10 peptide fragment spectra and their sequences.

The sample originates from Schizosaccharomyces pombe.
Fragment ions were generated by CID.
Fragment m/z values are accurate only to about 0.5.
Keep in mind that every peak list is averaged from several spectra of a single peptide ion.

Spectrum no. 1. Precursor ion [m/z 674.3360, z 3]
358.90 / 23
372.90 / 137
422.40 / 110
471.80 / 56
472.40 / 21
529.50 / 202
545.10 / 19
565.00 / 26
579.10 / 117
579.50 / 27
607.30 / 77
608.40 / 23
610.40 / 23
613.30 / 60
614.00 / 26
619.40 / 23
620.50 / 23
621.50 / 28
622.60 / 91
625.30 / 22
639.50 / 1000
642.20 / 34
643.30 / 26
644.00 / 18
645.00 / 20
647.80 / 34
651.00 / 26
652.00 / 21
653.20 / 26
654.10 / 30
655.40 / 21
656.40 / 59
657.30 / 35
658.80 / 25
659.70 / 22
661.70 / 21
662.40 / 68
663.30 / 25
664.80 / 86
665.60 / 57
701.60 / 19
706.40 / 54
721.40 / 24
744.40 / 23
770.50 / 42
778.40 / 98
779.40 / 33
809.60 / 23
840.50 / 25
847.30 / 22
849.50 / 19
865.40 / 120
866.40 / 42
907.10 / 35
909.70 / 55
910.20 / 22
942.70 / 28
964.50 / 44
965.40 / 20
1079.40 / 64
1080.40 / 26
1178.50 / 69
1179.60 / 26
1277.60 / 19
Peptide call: HADALVHVVDVSGTTDAEGK, near certain, 99%
Calculated mass: 2019.9861 Da
Ion assignments:
358.90 / 23 <?>
372.90 / 137 <b7 2+>
422.40 / 110 <b8 2+>
471.80 / 56 <b9 2+>
472.40 / 21 <?>
529.50 / 202 <b10 2+>
545.10 / 19 <?>
565.00 / 26 <?>
579.10 / 117 <b11 2+>
579.50 / 27 <?>
607.30 / 77 <b6>
608.40 / 23 <b6 iso1>
610.40 / 23 <?>
613.30 / 60 <?>
614.00 / 26 <?>
619.40 / 23 <?>
620.50 / 23 <?>
621.50 / 28 <?>
622.60 / 91 <b12 2+>
625.30 / 22 <?>
639.50 / 1000 <y13 2+>
642.20 / 34 <?>
643.30 / 26 <?>
644.00 / 18 <?>
645.00 / 20 <?>
647.80 / 34 <?>
651.00 / 26 <b13 2+>
652.00 / 21 <?>
653.20 / 26 <?>
654.10 / 30 <?>
655.40 / 21 <?>
656.40 / 59 <?>
657.30 / 35 <?>
658.80 / 25 <?>
659.70 / 22 <?>
661.70 / 21 <?>
662.40 / 68 <?>
663.30 / 25 <?>
664.80 / 86 <?>
665.60 / 57 <?>
701.60 / 19 <?>
706.40 / 54 <?>
721.40 / 24 <y7>
744.40 / 23 <b7>
770.50 / 42 <?>
778.40 / 98 <y8>
779.40 / 33 <y8 iso1>
809.60 / 23 <?>
840.50 / 25 <?>
847.30 / 22 <?>
849.50 / 19 <?>
865.40 / 120 <y9>
866.40 / 42 <y9 iso1>
907.10 / 35 <y18 2+>
909.70 / 55 <?>
910.20 / 22 <?>
942.70 / 28 <?>
964.50 / 44 <y10>
965.40 / 20 <y10 iso1>
1079.40 / 64 <y11>
1080.40 / 26 <y11 iso1>
1178.50 / 69 <y12>
1179.60 / 26 <y12 iso1>
1277.60 / 19 <y13>

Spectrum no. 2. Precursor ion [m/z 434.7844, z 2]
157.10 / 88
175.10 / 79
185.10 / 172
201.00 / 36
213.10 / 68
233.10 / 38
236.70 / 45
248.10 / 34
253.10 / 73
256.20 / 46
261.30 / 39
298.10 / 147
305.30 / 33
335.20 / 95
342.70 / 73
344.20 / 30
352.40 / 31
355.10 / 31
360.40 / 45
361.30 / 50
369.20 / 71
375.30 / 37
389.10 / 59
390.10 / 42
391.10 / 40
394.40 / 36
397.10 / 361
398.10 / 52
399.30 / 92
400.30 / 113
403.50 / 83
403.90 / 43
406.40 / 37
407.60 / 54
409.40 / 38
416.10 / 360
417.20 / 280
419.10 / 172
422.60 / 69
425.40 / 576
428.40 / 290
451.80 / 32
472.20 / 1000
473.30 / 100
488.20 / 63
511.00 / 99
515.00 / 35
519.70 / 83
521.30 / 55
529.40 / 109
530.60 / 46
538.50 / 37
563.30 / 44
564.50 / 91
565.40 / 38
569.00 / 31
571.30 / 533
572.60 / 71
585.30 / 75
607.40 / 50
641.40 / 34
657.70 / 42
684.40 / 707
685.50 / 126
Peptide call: ALIVPLSR, near certain, 99%
Calculated mass: 867.5542 Da
Ion assignments:
157.10 / 88 <a2 or y1-H2O>
175.10 / 79 <y1>
185.10 / 172 <b2>
201.00 / 36 <?>
213.10 / 68 <?>
233.10 / 38 <?>
236.70 / 45 <?>
248.10 / 34 <?>
253.10 / 73 <?>
256.20 / 46 <?>
261.30 / 39 <?>
298.10 / 147 <b3>
305.30 / 33 <?>
335.20 / 95 <?>
342.70 / 73 <?>
344.20 / 30 <?>
352.40 / 31 <?>
355.10 / 31 <?>
360.40 / 45 <?>
361.30 / 50 <?>
369.20 / 71 <?>
375.30 / 37 <y3>
389.10 / 59 <?>
390.10 / 42 <?>
391.10 / 40 <?>
394.40 / 36 <?>
397.10 / 361 <b4>
398.10 / 52 <b4 iso1>
399.30 / 92 <y7 2+>
400.30 / 113 <?>
403.50 / 83 <?>
403.90 / 43 <?>
406.40 / 37 <?>
407.60 / 54 <?>
409.40 / 38 <?>
416.10 / 360 <?>
417.20 / 280 <?>
419.10 / 172 <?>
422.60 / 69 <?>
425.40 / 576 <precursor-H2O 2+>
428.40 / 290 <?>
451.80 / 32 <?>
472.20 / 1000 <y4>
473.30 / 100 <y4 iso1>
488.20 / 63 <?>
511.00 / 99 <?>
515.00 / 35 <?>
519.70 / 83 <?>
521.30 / 55 <?>
529.40 / 109 <?>
530.60 / 46 <?>
538.50 / 37 <?>
563.30 / 44 <?>
564.50 / 91 <?>
565.40 / 38 <?>
569.00 / 31 <?>
571.30 / 533 <y5>
572.60 / 71 <?>
585.30 / 75 <?>
607.40 / 50 <b6>
641.40 / 34 <?>
657.70 / 42 <?>
684.40 / 707 <y6>
685.50 / 126 <y6 iso1>

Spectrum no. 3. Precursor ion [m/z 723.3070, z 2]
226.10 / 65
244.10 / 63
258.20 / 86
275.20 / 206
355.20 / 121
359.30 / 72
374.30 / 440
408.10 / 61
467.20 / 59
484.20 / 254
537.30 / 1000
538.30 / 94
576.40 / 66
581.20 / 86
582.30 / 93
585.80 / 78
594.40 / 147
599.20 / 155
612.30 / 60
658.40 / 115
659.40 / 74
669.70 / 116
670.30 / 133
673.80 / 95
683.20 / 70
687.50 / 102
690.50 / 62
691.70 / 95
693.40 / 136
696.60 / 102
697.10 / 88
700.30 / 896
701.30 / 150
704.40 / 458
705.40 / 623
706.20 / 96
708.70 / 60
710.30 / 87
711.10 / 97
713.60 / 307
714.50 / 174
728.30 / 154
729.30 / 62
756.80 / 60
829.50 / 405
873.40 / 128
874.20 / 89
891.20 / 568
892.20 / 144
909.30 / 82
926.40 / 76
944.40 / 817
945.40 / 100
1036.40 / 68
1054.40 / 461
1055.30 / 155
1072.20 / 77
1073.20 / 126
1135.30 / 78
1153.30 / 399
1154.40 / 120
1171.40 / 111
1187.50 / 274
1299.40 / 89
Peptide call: EENEDEYYVQK, near certain, 99%
Calculated mass: 1444.5994 Da
Ion assignments:
226.10 / 65 <?>
244.10 / 63 <?>
258.20 / 86 <y2-NH3>
275.20 / 206 <y2>
355.20 / 121 <b3-H2O>
359.30 / 72 <?>
374.30 / 440 <y3>
408.10 / 61 <?>
467.20 / 59 <?>
484.20 / 254 <b4-H2O>
537.30 / 1000 <y4>
538.30 / 94 <y4 iso1>
576.40 / 66 <?>
581.20 / 86 <?>
582.30 / 93 <?>
585.80 / 78 <?>
594.40 / 147 <y9 2+>
599.20 / 155 <b5-H2O>
612.30 / 60 <?>
658.40 / 115 <?>
659.40 / 74 <?>
669.70 / 116 <?>
670.30 / 133 <?>
673.80 / 95 <?>
683.20 / 70 <?>
687.50 / 102 <?>
690.50 / 62 <?>
691.70 / 95 <?>
693.40 / 136 <?>
696.60 / 102 <?>
697.10 / 88 <?>
700.30 / 896 <y5>
701.30 / 150 <y5 iso1>
704.40 / 458 <?>
705.40 / 623 <?>
706.20 / 96 <?>
708.70 / 60 <?>
710.30 / 87 <?>
711.10 / 97 <?>
713.60 / 307 <?>
714.50 / 174 <?>
728.30 / 154 <b6-H2O>
729.30 / 62 <?>
756.80 / 60 <?>
829.50 / 405 <y6>
873.40 / 128 <?>
874.20 / 89 <?>
891.20 / 568 <b7-H2O>
892.20 / 144 <b7-H2O iso1>
909.30 / 82 <b7>
926.40 / 76 <y7-H2O>
944.40 / 817 <y7>
945.40 / 100 <y7 iso1>
1036.40 / 68 <?>
1054.40 / 461 <b8-H2O>
1055.30 / 155 <?>
1072.20 / 77 <?>
1073.20 / 126 <?>
1135.30 / 78 <?>
1153.30 / 399 <?>
1154.40 / 120 <?>
1171.40 / 111 <b9>
1187.50 / 274 <y9>
1299.40 / 89 <b10>

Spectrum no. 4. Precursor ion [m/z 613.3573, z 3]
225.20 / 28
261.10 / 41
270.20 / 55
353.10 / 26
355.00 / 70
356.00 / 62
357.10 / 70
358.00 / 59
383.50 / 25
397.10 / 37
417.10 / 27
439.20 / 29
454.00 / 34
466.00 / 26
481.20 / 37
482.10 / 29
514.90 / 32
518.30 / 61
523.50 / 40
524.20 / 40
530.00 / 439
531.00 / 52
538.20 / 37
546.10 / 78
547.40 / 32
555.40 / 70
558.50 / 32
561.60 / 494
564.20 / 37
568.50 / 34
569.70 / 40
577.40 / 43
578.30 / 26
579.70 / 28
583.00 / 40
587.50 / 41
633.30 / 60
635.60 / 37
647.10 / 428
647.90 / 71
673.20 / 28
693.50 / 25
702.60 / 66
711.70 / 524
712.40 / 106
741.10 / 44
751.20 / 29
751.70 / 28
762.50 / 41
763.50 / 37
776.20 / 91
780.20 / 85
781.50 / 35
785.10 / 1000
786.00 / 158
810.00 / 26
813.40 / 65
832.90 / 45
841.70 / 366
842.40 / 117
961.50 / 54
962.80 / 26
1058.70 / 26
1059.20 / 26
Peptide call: GVIFESFPPILHLQLK, near certain, 99%
Calculated mass: 1837.0502 Da
Ion assignments:
225.20 / 28 <?>
261.10 / 41 <?>
270.20 / 55 <b3>
353.10 / 26 <?>
355.00 / 70 <?>
356.00 / 62 <?>
357.10 / 70 <?>
358.00 / 59 <?>
383.50 / 25 <?>
397.10 / 37 <?>
417.10 / 27 <b4>
439.20 / 29 <?>
454.00 / 34 <?>
466.00 / 26 <?>
481.20 / 37 <y8 2+>
482.10 / 29 <?>
514.90 / 32 <?>
518.30 / 61 <?>
523.50 / 40 <?>
524.20 / 40 <?>
530.00 / 439 <y9 2+>
531.00 / 52 <?>
538.20 / 37 <?>
546.10 / 78 <b5>
547.40 / 32 <?>
555.40 / 70 <?>
558.50 / 32 <?>
561.60 / 494 <y14 3+>
564.20 / 37 <?>
568.50 / 34 <?>
569.70 / 40 <?>
577.40 / 43 <?>
578.30 / 26 <?>
579.70 / 28 <?>
583.00 / 40 <?>
587.50 / 41 <?>
633.30 / 60 <b6>
635.60 / 37 <?>
647.10 / 428 <y11 2+>
647.90 / 71 <?>
673.20 / 28 <?>
693.50 / 25 <?>
702.60 / 66 <?>
711.70 / 524 <y12 2+>
712.40 / 106 <?>
741.10 / 44 <?>
751.20 / 29 <?>
751.70 / 28 <?>
762.50 / 41 <?>
763.50 / 37 <?>
776.20 / 91 <y13-H2O 2+ or y13-NH3 2+>
780.20 / 85 <b7>
781.50 / 35 <?>
785.10 / 1000 <y13 2+>
786.00 / 158 <?>
810.00 / 26 <?>
813.40 / 65 <?>
832.90 / 45 <?>
841.70 / 366 <y14 2+>
842.40 / 117 <?>
961.50 / 54 <y8>
962.80 / 26 <?>
1058.70 / 26 <y9>
1059.20 / 26 <?>

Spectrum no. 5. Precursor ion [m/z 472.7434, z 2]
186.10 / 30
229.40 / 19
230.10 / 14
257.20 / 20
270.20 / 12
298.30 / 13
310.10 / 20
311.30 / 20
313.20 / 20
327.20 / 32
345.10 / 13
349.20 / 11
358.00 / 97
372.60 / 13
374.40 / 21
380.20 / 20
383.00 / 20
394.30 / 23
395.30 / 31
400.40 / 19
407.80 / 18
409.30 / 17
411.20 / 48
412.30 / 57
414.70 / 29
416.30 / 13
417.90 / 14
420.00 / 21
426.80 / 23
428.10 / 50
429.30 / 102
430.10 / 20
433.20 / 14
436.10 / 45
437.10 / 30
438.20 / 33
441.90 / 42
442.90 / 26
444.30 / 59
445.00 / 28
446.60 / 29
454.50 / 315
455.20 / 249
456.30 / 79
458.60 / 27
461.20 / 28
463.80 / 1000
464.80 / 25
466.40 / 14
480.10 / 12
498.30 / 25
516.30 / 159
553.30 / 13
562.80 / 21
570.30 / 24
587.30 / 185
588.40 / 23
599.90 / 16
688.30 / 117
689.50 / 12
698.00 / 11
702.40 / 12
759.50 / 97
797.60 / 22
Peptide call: ANATASAPNK, near certain, 99%
Calculated mass: 943.4723 Da
Ion assignments:
186.10 / 30 <b2>
229.40 / 19 <?>
230.10 / 14 <?>
257.20 / 20 <b3>
270.20 / 12 <?>
298.30 / 13 <?>
310.10 / 20 <?>
311.30 / 20 <?>
313.20 / 20 <?>
327.20 / 32 <?>
345.10 / 13 <?>
349.20 / 11 <?>
358.00 / 97 <?>
372.60 / 13 <?>
374.40 / 21 <?>
380.20 / 20 <y8 2+>
383.00 / 20 <?>
394.30 / 23 <?>
395.30 / 31 <?>
400.40 / 19 <?>
407.80 / 18 <?>
409.30 / 17 <?>
411.20 / 48 <?>
412.30 / 57 <?>
414.70 / 29 <?>
416.30 / 13 <?>
417.90 / 14 <?>
420.00 / 21 <?>
426.80 / 23 <?>
428.10 / 50 <?>
429.30 / 102 <y4>
430.10 / 20 <y4 iso1>
433.20 / 14 <?>
436.10 / 45 <?>
437.10 / 30 <?>
438.20 / 33 <?>
441.90 / 42 <?>
442.90 / 26 <?>
444.30 / 59 <?>
445.00 / 28 <?>
446.60 / 29 <?>
454.50 / 315 <?>
455.20 / 249 <?>
456.30 / 79 <?>
458.60 / 27 <?>
461.20 / 28 <?>
463.80 / 1000 <precursor-H2O 2+>
464.80 / 25 <?>
466.40 / 14 <?>
480.10 / 12 <?>
498.30 / 25 <?>
516.30 / 159 <y5 or b6>
553.30 / 13 <?>
562.80 / 21 <?>
570.30 / 24 <?>
587.30 / 185 <y6 or b7>
588.40 / 23 <?>
599.90 / 16 <?>
688.30 / 117 <y7>
689.50 / 12 <?>
698.00 / 11 <?>
702.40 / 12 <?>
759.50 / 97 <y8>
797.60 / 22 <?>

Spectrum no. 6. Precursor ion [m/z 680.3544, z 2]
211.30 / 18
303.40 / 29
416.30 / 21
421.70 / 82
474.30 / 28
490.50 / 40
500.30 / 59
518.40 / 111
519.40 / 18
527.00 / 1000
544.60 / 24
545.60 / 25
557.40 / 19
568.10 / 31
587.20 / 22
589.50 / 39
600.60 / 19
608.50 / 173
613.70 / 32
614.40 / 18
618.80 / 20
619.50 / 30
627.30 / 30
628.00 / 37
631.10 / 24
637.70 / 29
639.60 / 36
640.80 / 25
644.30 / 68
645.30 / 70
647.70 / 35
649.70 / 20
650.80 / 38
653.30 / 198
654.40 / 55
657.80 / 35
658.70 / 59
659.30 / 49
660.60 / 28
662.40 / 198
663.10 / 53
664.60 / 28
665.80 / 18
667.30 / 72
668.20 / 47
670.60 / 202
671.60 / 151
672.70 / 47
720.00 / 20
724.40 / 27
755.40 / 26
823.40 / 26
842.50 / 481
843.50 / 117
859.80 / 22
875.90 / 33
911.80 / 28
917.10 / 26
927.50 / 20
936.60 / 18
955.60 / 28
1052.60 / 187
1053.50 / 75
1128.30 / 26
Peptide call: GSYPLPNSQLAGR, near certain, 99%
Calculated mass: 1358.6943 Da
Ion assignments:
211.30 / 18 <?>
303.40 / 29 <y3>
416.30 / 21 <y4>
421.70 / 82 <y8 2+>
474.30 / 28 <?>
490.50 / 40 <?>
500.30 / 59 <b5-H2O>
518.40 / 111 <b5>
519.40 / 18 <b5 iso1>
527.00 / 1000 <y10 2+>
544.60 / 24 <?>
545.60 / 25 <?>
557.40 / 19 <?>
568.10 / 31 <?>
587.20 / 22 <?>
589.50 / 39 <?>
600.60 / 19 <?>
608.50 / 173 <y11 2+>
613.70 / 32 <?>
614.40 / 18 <?>
618.80 / 20 <?>
619.50 / 30 <?>
627.30 / 30 <?>
628.00 / 37 <?>
631.10 / 24 <?>
637.70 / 29 <?>
639.60 / 36 <?>
640.80 / 25 <?>
644.30 / 68 <?>
645.30 / 70 <?>
647.70 / 35 <?>
649.70 / 20 <?>
650.80 / 38 <?>
653.30 / 198 <?>
654.40 / 55 <?>
657.80 / 35 <?>
658.70 / 59 <?>
659.30 / 49 <?>
660.60 / 28 <?>
662.40 / 198 <?>
663.10 / 53 <?>
664.60 / 28 <?>
665.80 / 18 <?>
667.30 / 72 <?>
668.20 / 47 <?>
670.60 / 202 <?>
671.60 / 151 <?>
672.70 / 47 <?>
720.00 / 20 <?>
724.40 / 27 <?>
755.40 / 26 <?>
823.40 / 26 <?>
842.50 / 481 <y8>
843.50 / 117 <y8 iso1>
859.80 / 22 <?>
875.90 / 33 <?>
911.80 / 28 <?>
917.10 / 26 <?>
927.50 / 20 <b9-NH3>
936.60 / 18 <?>
955.60 / 28 <y9>
1052.60 / 187 <y10>
1053.50 / 75 <y10 iso1>
1128.30 / 26 <?>

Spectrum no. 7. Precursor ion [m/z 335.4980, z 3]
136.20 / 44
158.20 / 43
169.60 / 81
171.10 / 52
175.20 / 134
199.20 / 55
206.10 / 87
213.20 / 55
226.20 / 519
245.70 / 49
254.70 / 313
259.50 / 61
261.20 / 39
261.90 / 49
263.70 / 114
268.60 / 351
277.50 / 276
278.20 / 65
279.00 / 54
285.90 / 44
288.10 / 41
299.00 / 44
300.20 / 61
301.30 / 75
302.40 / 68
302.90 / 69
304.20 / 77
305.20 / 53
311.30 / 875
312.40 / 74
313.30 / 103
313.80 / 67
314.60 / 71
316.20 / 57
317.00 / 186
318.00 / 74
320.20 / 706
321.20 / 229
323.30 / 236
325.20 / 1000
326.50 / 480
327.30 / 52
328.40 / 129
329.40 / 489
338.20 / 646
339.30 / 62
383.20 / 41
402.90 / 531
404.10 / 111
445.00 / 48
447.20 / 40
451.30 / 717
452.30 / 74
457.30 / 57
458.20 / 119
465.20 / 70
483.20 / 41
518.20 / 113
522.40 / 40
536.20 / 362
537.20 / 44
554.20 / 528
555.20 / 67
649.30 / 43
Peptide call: EHESAIYR, near certain, 99%
Calculated mass: 1003.4723 Da
Ion assignments:
136.20 / 44 <Y immonium>
158.20 / 43 <?>
169.60 / 81 <y2 2+>
171.10 / 52 <?>
175.20 / 134 <y1>
199.20 / 55 <?>
206.10 / 87 <?>
213.20 / 55 <?>
226.20 / 519 <y3 2+>
245.70 / 49 <?>
254.70 / 313 <?>
259.50 / 61 <?>
261.20 / 39 <?>
261.90 / 49 <?>
263.70 / 114 <?>
268.60 / 351 <?>
277.50 / 276 <b5 2+>
278.20 / 65 <?>
279.00 / 54 <?>
285.90 / 44 <?>
288.10 / 41 <?>
299.00 / 44 <?>
300.20 / 61 <?>
301.30 / 75 <?>
302.40 / 68 <?>
302.90 / 69 <?>
304.20 / 77 <?>
305.20 / 53 <?>
311.30 / 875 <?>
312.40 / 74 <?>
313.30 / 103 <?>
313.80 / 67 <?>
314.60 / 71 <?>
316.20 / 57 <?>
317.00 / 186 <?>
318.00 / 74 <?>
320.20 / 706 <y2-H2O>
321.20 / 229 <?>
323.30 / 236 <?>
325.20 / 1000 <?>
326.50 / 480 <?>
327.30 / 52 <?>
328.40 / 129 <?>
329.40 / 489 <?>
338.20 / 646 <y2>
339.30 / 62 <?>
383.20 / 41 <?>
402.90 / 531 <?>
404.10 / 111 <?>
445.00 / 48 <?>
447.20 / 40 <?>
451.30 / 717 <y3>
452.30 / 74 <y3 iso1>
457.30 / 57 <?>
458.20 / 119 <?>
465.20 / 70 <?>
483.20 / 41 <b4>
518.20 / 113 <?>
522.40 / 40 <y4>
536.20 / 362 <?>
537.20 / 44 <?>
554.20 / 528 <b5>
555.20 / 67 <b5 iso1>
649.30 / 43 <?>

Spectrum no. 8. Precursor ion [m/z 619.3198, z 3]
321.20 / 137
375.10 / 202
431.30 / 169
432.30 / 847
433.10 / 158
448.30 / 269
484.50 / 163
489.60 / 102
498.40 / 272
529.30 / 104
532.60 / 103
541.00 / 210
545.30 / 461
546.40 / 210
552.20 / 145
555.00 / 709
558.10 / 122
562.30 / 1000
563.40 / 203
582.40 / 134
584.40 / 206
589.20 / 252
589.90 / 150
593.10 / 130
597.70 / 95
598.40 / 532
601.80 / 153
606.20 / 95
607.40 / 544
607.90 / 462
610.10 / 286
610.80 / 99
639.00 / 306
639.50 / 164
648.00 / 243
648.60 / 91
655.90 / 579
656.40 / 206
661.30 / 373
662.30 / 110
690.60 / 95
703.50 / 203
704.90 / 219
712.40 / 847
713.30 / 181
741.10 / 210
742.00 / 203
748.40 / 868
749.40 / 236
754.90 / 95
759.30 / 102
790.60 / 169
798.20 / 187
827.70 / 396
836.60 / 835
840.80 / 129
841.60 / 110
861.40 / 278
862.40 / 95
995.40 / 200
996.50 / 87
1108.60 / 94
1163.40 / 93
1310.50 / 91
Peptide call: ALYEHQGPVLSVNWSR, near certain, 99%
Calculated mass: 1854.9377 Da
Ion assignments:
321.20 / 137 <?>
375.10 / 202 <?>
431.30 / 169 <y7 2+ or y3-NH3>
432.30 / 847 <?>
433.10 / 158 <?>
448.30 / 269 <y3>
484.50 / 163 <?>
489.60 / 102 <?>
498.40 / 272 <b9 2+>
529.30 / 104 <y9 2+>
532.60 / 103 <?>
541.00 / 210 <?>
545.30 / 461 <y4-NH3>
546.40 / 210 <y4-NH3 iso1>
552.20 / 145 <?>
555.00 / 709 <b10 2+>
558.10 / 122 <y10 2+ or y14 3+>
562.30 / 1000 <y4>
563.40 / 203 <y4 iso1>
582.40 / 134 <?>
584.40 / 206 <?>
589.20 / 252 <?>
589.90 / 150 <?>
593.10 / 130 <?>
597.70 / 95 <?>
598.40 / 532 <b11 2+>
601.80 / 153 <?>
606.20 / 95 <?>
607.40 / 544 <?>
607.90 / 462 <?>
610.10 / 286 <?>
610.80 / 99 <?>
639.00 / 306 <b12-H2O 2+>
639.50 / 164 <?>
648.00 / 243 <b12 2+>
648.60 / 91 <?>
655.90 / 579 <?>
656.40 / 206 <?>
661.30 / 373 <y5>
662.30 / 110 <y5 iso1>
690.60 / 95 <y12 2+>
703.50 / 203 <?>
704.90 / 219 <b13 2+>
712.40 / 847 <?>
713.30 / 181 <?>
741.10 / 210 <?>
742.00 / 203 <?>
748.40 / 868 <y6>
749.40 / 236 <y6 iso1>
754.90 / 95 <y13 2+>
759.30 / 102 <?>
790.60 / 169 <?>
798.20 / 187 <b14 2+>
827.70 / 396 <?>
836.60 / 835 <y14 2+>
840.80 / 129 <?>
841.60 / 110 <?>
861.40 / 278 <y7>
862.40 / 95 <y7 iso1>
995.40 / 200 <?>
996.50 / 87 <?>
1108.60 / 94 <b10>
1163.40 / 93 <?>
1310.50 / 91 <?>

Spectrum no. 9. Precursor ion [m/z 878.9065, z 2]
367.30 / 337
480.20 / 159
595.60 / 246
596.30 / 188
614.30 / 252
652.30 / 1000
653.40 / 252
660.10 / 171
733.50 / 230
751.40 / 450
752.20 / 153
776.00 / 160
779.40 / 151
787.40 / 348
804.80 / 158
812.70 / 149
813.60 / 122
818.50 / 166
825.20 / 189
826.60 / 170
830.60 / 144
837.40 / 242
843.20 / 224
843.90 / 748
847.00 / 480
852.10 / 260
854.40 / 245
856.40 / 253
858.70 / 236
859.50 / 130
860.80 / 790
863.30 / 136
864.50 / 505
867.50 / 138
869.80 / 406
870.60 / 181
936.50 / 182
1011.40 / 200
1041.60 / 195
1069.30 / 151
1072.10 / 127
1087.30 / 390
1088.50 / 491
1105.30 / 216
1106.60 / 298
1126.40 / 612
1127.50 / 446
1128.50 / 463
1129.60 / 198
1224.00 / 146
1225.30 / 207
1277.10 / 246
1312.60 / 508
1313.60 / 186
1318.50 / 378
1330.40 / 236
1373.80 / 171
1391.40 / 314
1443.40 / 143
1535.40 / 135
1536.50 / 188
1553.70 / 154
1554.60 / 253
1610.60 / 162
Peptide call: GGDNTSVDM[+15.9949]LVGDIYGK, near certain, 99%
Calculated mass: 1755.7985 Da
Ion assignments:
367.30 / 337 <y3>
480.20 / 159 <y4>
595.60 / 246 <?>
596.30 / 188 <?>
614.30 / 252 <b7-NH3>
652.30 / 1000 <y6>
653.40 / 252 <y6 iso1>
660.10 / 171 <?>
733.50 / 230 <?>
751.40 / 450 <y7>
752.20 / 153 <?>
776.00 / 160 <?>
779.40 / 151 <?>
787.40 / 348 <?>
804.80 / 158 <?>
812.70 / 149 <?>
813.60 / 122 <?>
818.50 / 166 <?>
825.20 / 189 <?>
826.60 / 170 <?>
830.60 / 144 <?>
837.40 / 242 <?>
843.20 / 224 <?>
843.90 / 748 <?>
847.00 / 480 <?>
852.10 / 260 <?>
854.40 / 245 <?>
856.40 / 253 <?>
858.70 / 236 <?>
859.50 / 130 <?>
860.80 / 790 <?>
863.30 / 136 <?>
864.50 / 505 <y8>
867.50 / 138 <?>
869.80 / 406 <precursor-H2O 2+>
870.60 / 181 <?>
936.50 / 182 <?>
1011.40 / 200 <y9>
1041.60 / 195 <?>
1069.30 / 151 <?>
1072.10 / 127 <?>
1087.30 / 390 <?>
1088.50 / 491 <?>
1105.30 / 216 <b11>
1106.60 / 298 <?>
1126.40 / 612 <y10>
1127.50 / 446 <y10 iso1>
1128.50 / 463 <?>
1129.60 / 198 <?>
1224.00 / 146 <?>
1225.30 / 207 <?>
1277.10 / 246 <?>
1312.60 / 508 <y12>
1313.60 / 186 <y12 iso1>
1318.50 / 378 <?>
1330.40 / 236 <?>
1373.80 / 171 <?>
1391.40 / 314 <?>
1443.40 / 143 <?>
1535.40 / 135 <?>
1536.50 / 188 <b15-NH3>
1553.70 / 154 <b15>
1554.60 / 253 <?>
1610.60 / 162 <b16>

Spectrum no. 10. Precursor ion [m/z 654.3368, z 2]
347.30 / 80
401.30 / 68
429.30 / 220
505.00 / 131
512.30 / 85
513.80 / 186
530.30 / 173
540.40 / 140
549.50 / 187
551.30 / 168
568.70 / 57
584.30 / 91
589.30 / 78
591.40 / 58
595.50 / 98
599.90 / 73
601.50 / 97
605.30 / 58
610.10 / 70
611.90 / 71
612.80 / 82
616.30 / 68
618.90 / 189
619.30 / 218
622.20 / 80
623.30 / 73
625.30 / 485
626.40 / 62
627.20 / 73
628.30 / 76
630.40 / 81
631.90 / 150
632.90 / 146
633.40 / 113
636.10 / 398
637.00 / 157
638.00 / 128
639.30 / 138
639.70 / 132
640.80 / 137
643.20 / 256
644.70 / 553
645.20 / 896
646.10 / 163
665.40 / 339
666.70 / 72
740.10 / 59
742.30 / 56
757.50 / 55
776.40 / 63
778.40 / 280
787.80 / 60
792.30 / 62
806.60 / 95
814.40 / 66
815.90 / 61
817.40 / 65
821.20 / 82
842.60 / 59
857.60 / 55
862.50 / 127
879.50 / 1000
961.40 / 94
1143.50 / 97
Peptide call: E[-18.0106]VAFTINGM[+15.9949]SLK, near certain, 99%
Calculated mass: 1306.6591 Da
Ion assignments:
347.30 / 80 <y3>
401.30 / 68 <a4>
429.30 / 220 <b4>
505.00 / 131 <?>
512.30 / 85 <b5-H2O>
513.80 / 186 <y9 2+>
530.30 / 173 <b5>
540.40 / 140 <?>
549.50 / 187 <y10 2+>
551.30 / 168 <y5>
568.70 / 57 <?>
584.30 / 91 <?>
589.30 / 78 <?>
591.40 / 58 <?>
595.50 / 98 <?>
599.90 / 73 <?>
601.50 / 97 <?>
605.30 / 58 <?>
610.10 / 70 <?>
611.90 / 71 <?>
612.80 / 82 <?>
616.30 / 68 <?>
618.90 / 189 <?>
619.30 / 218 <?>
622.20 / 80 <?>
623.30 / 73 <?>
625.30 / 485 <b6-H2O>
626.40 / 62 <?>
627.20 / 73 <?>
628.30 / 76 <?>
630.40 / 81 <?>
631.90 / 150 <?>
632.90 / 146 <?>
633.40 / 113 <?>
636.10 / 398 <?>
637.00 / 157 <?>
638.00 / 128 <?>
639.30 / 138 <?>
639.70 / 132 <?>
640.80 / 137 <?>
643.20 / 256 <?>
644.70 / 553 <?>
645.20 / 896 <precursor-H2O 2+>
646.10 / 163 <?>
665.40 / 339 <y6>
666.70 / 72 <?>
740.10 / 59 <?>
742.30 / 56 <?>
757.50 / 55 <b7>
776.40 / 63 <?>
778.40 / 280 <y7>
787.80 / 60 <?>
792.30 / 62 <?>
806.60 / 95 <?>
814.40 / 66 <b8>
815.90 / 61 <?>
817.40 / 65 <?>
821.20 / 82 <?>
842.60 / 59 <?>
857.60 / 55 <?>
862.50 / 127 <y8-NH3>
879.50 / 1000 <y8>
961.40 / 94 <b9>
1143.50 / 97 <b11-H2O>